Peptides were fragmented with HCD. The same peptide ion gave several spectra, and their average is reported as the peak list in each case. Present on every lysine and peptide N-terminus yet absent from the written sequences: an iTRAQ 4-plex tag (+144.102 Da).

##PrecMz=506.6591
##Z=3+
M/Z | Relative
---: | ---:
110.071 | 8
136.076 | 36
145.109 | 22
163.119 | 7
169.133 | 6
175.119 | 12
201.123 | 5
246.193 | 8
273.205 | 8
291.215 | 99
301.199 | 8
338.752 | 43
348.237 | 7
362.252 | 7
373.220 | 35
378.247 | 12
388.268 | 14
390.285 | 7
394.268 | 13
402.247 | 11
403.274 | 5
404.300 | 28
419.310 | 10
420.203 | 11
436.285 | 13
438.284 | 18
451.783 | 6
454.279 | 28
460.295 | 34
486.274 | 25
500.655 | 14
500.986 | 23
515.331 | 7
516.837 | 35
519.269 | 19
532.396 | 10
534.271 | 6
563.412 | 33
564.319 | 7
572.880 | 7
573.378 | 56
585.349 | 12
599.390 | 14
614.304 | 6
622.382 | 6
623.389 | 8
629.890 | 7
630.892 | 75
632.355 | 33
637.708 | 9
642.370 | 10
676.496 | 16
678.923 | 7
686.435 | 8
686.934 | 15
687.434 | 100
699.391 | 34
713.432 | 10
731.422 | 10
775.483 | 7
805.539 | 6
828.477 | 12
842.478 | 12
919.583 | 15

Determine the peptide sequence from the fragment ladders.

The precursor, m/z 506.6591 with charge state 3+, has neutral mass 1516.955 Da.

Beginning at water plus a proton (19.018), read the y ions from the C-terminus:
y1 291.215: +272.197 = K(+144.10)
y2 563.412: +272.197 = K(+144.10)
y3 676.496: +113.084 = L/I
y4 805.539: +129.043 = E
y5 919.583: +114.044 = N
MH+ minus the last y ion: 598.38 = an unread stretch

b series read N-terminus first; origin at a proton (1.007):
b2 373.220: +372.213 = maybe D + L/I, or E + V, or M + P, after taking off the terminal +144.10; order not shown
b4 599.390: +226.170 = a gap consistent with L/I + L/I
b5 713.432: +114.042 = N
b6 842.478: +129.046 = E
What is left from the last b ion to MH+ less water: 657.47 = an unread stretch

Together the steps give [372.213][226.170]NELKK, with each open stretch written as its mass. L = Leu or Ile.

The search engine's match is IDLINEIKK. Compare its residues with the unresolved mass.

[+144.1021]-ID accounts for the 372.213 gap (calc. 372.213).
LI accounts for the 226.170 gap (calc. 226.168).
Its calculated mass is 1516.955 Da, and the precursor gives 1516.955.

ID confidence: firm, 99%
Explained peaks:
y1	291.215
y8^2	630.892
y7^2	573.378
y3^2	338.752
y6^2	516.837
b2	373.220
y5^2	460.295
y2	563.412
precursor-17^3	500.986
tag ion	145.109
y3	676.496
y5	919.583
precursor-18^3	500.655
b4	599.390
y4-18^2	394.268
b6	842.478
b5	713.432
y1-18	273.205
internal EIK	515.331
y5-17^2	451.783
y8-17^2	622.382
y4	805.539
y4^2	403.274